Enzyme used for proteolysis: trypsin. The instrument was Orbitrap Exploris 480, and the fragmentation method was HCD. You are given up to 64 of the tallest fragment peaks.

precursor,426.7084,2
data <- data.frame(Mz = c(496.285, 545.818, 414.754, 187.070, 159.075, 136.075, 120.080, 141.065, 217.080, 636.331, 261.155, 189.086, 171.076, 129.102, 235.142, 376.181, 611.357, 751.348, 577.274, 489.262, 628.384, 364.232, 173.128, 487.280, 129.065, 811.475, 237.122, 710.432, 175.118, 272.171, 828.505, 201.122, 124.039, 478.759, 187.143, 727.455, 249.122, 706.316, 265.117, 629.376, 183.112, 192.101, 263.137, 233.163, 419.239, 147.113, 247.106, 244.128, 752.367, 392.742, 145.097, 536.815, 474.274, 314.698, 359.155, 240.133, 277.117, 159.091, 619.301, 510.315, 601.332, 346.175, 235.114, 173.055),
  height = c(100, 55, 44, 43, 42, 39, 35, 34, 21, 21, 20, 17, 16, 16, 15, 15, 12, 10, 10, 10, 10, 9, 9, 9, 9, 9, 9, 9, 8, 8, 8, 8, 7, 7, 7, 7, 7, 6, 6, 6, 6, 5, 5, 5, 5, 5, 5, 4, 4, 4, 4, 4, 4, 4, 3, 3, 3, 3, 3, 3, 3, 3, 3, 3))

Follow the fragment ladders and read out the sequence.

The precursor m/z of 426.7084 at charge 2+ translates to a neutral mass of 851.402 Da.

With water plus a proton (19.018) as the starting point, the y ladder from the C-terminus reads:
y1 147.113: +128.095 = K
y2 261.155: +114.042 = N
y3 376.181: +115.026 = D
y4 489.262: +113.081 = L/I
y5 636.331: +147.069 = F
y6 751.348: +115.017 = D
From the last y ion up to MH+: 101.06 = T

b series, read from the N-terminus, beginning at a proton (1.007):
b2 217.080: +216.073 = possibly D + T, or E + S (order not shown)
b 706.316: +489.236 = a gap, left open
Difference between MH+ less water and the last b ion: 128.08 = K

Answer: the peptide is TDFLDNK, with calculated mass 851.402 Da. The ladders do not distinguish L from I.

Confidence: firm, 99%
Explained peaks: 120.080: imm. F; 129.102: y(1)-H2O; 147.113: y(1); 189.086: a(2); 217.080: b(2); 244.128: y(2)-NH3; 261.155: y(2); 359.155: y(3)-NH3; 376.181: y(3); 489.262: y(4); 619.301: y(5)-NH3; 636.331: y(5); 706.316: b(6); 751.348: y(6)